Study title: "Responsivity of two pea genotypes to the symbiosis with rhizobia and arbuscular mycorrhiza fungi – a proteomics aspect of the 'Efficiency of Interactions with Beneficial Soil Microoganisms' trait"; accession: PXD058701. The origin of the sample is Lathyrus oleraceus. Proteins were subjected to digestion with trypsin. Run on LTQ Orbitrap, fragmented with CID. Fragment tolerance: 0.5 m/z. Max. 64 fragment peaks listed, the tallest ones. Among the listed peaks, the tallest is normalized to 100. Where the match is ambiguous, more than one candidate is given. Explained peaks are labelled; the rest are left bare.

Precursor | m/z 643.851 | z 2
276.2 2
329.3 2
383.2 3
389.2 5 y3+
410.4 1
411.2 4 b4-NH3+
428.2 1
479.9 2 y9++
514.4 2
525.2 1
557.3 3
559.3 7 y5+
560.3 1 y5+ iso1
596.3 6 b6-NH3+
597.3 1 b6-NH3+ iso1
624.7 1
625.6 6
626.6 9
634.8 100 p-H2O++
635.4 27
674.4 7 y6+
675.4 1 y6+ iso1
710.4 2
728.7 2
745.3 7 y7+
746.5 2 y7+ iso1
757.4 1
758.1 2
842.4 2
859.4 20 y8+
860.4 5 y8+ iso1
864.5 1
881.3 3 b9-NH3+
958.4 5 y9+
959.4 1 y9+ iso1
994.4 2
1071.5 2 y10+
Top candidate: QSLVNADGIIEK, high, 99%
Mods: none; Elemental formula: C55H95N15O20; Explained intensity: 72%; Cleavages seen: 7 of 11; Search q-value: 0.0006; Source protein: Lipoxygenase (KIW84_045830, A0A9D4XK01); Position in protein: 599-610